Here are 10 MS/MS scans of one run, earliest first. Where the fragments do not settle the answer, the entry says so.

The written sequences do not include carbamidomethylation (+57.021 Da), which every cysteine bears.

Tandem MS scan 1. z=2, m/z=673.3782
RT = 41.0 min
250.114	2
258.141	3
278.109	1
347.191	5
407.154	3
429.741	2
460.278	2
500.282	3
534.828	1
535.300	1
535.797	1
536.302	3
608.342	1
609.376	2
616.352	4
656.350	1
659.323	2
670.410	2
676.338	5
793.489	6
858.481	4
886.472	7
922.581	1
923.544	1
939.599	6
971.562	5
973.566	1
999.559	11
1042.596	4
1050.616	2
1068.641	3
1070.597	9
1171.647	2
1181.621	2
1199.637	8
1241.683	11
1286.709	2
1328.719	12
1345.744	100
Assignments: 347.19 y3, 460.28 y4, 670.41 y6, 939.60 y8, 1068.64 y9, 534.83 y9^2, 616.35 y10^2, 278.11 b2, 407.15 b3, 676.34 b5, 886.47 b7, 999.56 b8, 500.28 b8^2, 1070.60 b9, 535.80 b9^2, 1199.64 b10, 258.14 y2-18, 922.58 y8-17, 1050.62 y9-18, 1181.62 b10-18, 250.11 a2, 858.48 a7, 971.56 a8, 1042.60 a9, 1171.65 a10, 1345.74 precursor
Peptide: NYELRPIIAEK (prob. 99%)
Calculated mass: 1344.7402 Da
Precursor error: +1.3 ppm
Residues the ladder does not order: L4-R5, P6-I7

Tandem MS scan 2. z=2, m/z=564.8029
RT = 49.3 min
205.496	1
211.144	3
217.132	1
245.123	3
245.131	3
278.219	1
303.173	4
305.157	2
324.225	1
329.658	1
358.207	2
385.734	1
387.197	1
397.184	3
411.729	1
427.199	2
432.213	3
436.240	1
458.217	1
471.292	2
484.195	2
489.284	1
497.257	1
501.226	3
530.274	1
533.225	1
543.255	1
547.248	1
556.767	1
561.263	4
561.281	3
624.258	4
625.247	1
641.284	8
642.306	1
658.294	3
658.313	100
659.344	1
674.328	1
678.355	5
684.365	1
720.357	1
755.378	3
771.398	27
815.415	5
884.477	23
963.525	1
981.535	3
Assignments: 303.17 y2, 432.21 y3, 561.26 y4, 658.31 y5, 329.66 y5^2, 771.40 y6, 884.48 y7, 981.54 y8, 245.13 b2, 358.21 b3, 471.29 b4, 543.26 y4-18, 641.28 y5-17, 963.53 y8-18, 217.13 a2, 211.14 int. PI, 324.23 int. PII
Peptide: FPIIPEEQR (prob. 99%)
Calculated mass: 1127.5975 Da
Precursor error: -5.5 ppm
Residues the ladder does not order: Q8-R9

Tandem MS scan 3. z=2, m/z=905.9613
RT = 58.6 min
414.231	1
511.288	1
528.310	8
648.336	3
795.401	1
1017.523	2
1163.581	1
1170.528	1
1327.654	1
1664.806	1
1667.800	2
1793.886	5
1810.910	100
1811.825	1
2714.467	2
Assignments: 528.31 y5, 1163.58 y10, 414.23 b4, 648.34 b6, 795.40 b7, 1170.53 b10, 1664.81 b15, 511.29 y5-17, 1810.91 precursor
Peptide: KDGIAYFTCNIPANVK (prob. 90%)
Calculated mass: 1809.9084 Da
Precursor error: -0.2 ppm
Residues the ladder does not order: K1-I4, A5-Y6, T8-N10, P12-V15

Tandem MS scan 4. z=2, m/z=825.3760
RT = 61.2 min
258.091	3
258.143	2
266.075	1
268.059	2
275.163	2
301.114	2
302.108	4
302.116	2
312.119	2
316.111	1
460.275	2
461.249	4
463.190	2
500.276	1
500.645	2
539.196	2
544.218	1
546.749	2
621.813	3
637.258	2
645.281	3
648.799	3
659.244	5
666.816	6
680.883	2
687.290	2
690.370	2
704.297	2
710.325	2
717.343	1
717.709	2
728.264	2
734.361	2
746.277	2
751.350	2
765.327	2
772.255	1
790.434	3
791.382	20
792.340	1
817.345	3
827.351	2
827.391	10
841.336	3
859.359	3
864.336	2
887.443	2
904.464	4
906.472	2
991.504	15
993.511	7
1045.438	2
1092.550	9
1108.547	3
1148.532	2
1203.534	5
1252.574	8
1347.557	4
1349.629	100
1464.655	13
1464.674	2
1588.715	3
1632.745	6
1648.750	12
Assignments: 461.25 y3, 734.36 y5, 791.38 y6, 904.46 y7, 991.50 y8, 1092.55 y9, 1252.57 y10, 1349.63 y11, 1464.66 y12, 301.11 b3, 659.24 b6, 746.28 b7, 859.36 b8, 258.14 y2-17, 717.34 y5-17, 887.44 y7-17, 666.82 y11-17^2, 728.26 b7-18, 841.34 b8-18, 258.09 int. PC
Peptide: NADPCTSLGCLWQK (prob. 99%)
Calculated mass: 1648.7338 Da
Precursor error: +2.2 ppm
Residues the ladder does not order: N1-A2, C10-L11, W12-K14

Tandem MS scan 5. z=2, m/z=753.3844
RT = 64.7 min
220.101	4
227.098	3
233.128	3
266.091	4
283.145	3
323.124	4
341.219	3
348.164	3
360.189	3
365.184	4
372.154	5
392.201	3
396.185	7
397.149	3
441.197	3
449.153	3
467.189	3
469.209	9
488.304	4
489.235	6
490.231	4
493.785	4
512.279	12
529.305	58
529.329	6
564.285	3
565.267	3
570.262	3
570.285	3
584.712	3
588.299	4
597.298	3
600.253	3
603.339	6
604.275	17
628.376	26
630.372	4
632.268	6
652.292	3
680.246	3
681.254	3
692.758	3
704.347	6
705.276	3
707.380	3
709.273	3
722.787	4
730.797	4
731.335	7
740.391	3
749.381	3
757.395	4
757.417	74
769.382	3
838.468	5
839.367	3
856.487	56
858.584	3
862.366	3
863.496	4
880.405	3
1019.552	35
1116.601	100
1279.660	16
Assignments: 529.31 y5, 628.38 y6, 757.42 y7, 856.49 y8, 1019.55 y9, 1116.60 y10, 1279.66 y11, 227.10 b2, 512.28 y5-17, 740.39 y7-17, 838.47 y8-18, 372.15 b3-18, 469.21 b4-18, 632.27 b5-18, 731.34 b6-18, 360.19 int. PYV, 489.24 int. PYVE, 588.30 int. PYVEV
Peptide: EPYPYVEVPGVTR (prob. 99%)
Calculated mass: 1504.7562 Da
Precursor error: -1.3 ppm
Residues the ladder does not order: E1-P2, P9-R13

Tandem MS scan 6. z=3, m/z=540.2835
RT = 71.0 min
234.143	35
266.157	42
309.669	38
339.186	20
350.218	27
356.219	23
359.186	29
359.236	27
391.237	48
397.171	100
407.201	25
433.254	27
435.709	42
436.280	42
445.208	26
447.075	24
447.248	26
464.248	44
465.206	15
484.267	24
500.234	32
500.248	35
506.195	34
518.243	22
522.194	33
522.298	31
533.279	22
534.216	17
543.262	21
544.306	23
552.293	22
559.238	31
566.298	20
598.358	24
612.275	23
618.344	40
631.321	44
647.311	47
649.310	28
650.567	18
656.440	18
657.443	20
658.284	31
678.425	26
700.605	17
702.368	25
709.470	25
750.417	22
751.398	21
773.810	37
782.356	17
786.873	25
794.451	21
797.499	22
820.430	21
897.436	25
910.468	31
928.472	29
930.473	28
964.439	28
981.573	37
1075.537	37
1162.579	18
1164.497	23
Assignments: 500.25 y4, 928.47 y8, 1075.54 y9, 1162.58 y10, 544.31 b5, 820.43 b7, 910.47 y8-18
Peptide: FVLPSFEVSIHSEK (prob. 90%)
Calculated mass: 1617.8403 Da
Precursor error: -7.1 ppm
Residues the ladder does not order: F1-P4, V8-I10, H11-K14

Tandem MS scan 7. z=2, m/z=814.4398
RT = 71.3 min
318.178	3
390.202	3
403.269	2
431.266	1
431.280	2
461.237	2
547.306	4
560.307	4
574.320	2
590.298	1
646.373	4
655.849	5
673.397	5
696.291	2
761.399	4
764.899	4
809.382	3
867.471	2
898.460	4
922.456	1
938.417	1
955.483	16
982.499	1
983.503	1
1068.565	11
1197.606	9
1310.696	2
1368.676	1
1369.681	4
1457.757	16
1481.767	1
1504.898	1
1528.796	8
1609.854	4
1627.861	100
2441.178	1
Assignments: 547.31 y5, 646.37 y6, 761.40 y7, 898.46 y8, 955.48 y9, 1068.57 y10, 1197.61 y11, 1310.70 y12, 655.85 y12^2, 1457.76 y13, 1528.80 y14, 764.90 y14^2, 318.18 b3, 431.27 b4, 560.31 b5, 673.40 b6, 867.47 b8, 982.50 b9, 1368.68 b13, 1481.77 b14, 590.30 y11-18^2, 403.27 a4, 1627.86 precursor, 390.20 int. FLE, 461.24 int. AFLE, 983.50 b9+i
Peptide: VAFLEIGHDVSAELK (prob. 99%)
Calculated mass: 1626.8617 Da
Precursor error: +2.0 ppm
Residues the ladder does not order: S11-E13

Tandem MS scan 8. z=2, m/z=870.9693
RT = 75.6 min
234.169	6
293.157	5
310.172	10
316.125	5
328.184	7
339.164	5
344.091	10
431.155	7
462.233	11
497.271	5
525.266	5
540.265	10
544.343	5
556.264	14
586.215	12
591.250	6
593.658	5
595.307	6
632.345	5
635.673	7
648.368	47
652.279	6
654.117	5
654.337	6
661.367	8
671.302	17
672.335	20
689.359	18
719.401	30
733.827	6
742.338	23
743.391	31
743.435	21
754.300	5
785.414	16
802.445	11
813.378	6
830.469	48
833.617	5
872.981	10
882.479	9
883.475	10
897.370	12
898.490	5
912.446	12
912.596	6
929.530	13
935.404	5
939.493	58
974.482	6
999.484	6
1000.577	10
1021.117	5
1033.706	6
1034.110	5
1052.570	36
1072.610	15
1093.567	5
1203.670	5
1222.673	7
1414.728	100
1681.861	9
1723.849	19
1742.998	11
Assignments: 648.37 y5, 719.40 y6, 882.48 y7, 939.49 y8, 1052.57 y9, 1222.67 y11, 462.23 b4, 689.36 b7, 802.45 b8, 1093.57 b11, 672.34 b7-17, 785.41 b8-17, 661.37 a7, 316.13 int. NSGG, 883.48 y7+i
Peptide: FLNSGGLIGYAPYIQK (prob. 45%); FLNSGGIIGYAPYIQK (prob. 45%)
The I/L forms fit the peaks equally well.

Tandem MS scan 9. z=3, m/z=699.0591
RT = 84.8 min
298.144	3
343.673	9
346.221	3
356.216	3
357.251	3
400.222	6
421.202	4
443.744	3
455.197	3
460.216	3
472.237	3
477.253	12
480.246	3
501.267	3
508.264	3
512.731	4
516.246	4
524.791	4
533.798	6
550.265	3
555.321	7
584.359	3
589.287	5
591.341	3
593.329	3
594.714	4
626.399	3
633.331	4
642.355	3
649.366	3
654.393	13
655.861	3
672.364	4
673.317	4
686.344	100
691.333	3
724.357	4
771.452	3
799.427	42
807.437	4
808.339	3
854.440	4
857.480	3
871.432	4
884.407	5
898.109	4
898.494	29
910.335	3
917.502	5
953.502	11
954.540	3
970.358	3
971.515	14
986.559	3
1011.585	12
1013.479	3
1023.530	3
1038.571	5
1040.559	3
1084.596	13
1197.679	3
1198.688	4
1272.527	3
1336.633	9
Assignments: 589.29 y5, 686.34 y6, 343.67 y6^2, 799.43 y7, 400.22 y7^2, 898.49 y8, 1011.59 y9, 555.32 b5, 654.39 b6, 971.52 b9, 1084.60 b10, 1197.68 b11, 953.50 b9-18, 477.25 b9-18^2, 533.80 b10-18^2, 626.40 a6, 1198.69 b11+i
Peptide: GRIDIVTESLLVLPEGVER (prob. 90%)
Calculated mass: 2094.1685 Da
Precursor error: -6.2 ppm
Residues the ladder does not order: G1-I5, T7-S9, E15-R19

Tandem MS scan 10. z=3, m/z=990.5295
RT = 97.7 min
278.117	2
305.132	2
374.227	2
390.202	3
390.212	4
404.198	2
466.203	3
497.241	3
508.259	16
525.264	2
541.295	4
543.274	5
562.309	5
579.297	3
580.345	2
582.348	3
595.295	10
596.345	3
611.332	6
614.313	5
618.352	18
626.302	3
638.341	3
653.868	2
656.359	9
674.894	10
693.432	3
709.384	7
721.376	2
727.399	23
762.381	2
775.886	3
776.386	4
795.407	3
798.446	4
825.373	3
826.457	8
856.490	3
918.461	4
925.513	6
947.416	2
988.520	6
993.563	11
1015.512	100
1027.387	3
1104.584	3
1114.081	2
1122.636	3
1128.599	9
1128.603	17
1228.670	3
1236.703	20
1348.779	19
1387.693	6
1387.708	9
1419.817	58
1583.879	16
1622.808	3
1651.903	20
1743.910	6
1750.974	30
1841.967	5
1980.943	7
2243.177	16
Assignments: 390.21 y4, 918.46 y9, 1015.51 y10, 508.26 y10^2, 1128.60 y11, 1387.69 y13, 775.89 y14^2, 988.52 y18^2, 2243.18 y21, 543.27 b6, 656.36 b7, 727.40 b8, 1348.78 b14, 1419.82 b15, 1841.97 b18, 525.26 b6-18, 638.34 b7-18, 709.38 b8-18, 776.39 y14^2+i
Peptide: LSVGADLAPAVQILAYCVLPSENVVAGSR (prob. 90%)
Calculated mass: 2968.5692 Da
Precursor error: -0.8 ppm
Residues the ladder does not order: L1-D6, P9-V11, Q12-L14, C17-V18, S21-V25, A26-R29

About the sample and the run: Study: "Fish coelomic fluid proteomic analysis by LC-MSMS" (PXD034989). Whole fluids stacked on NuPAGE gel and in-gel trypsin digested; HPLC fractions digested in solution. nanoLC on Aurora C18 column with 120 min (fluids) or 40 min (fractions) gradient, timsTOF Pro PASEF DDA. For digestion, trypsin was used. Spectra were acquired on timsTOF Pro.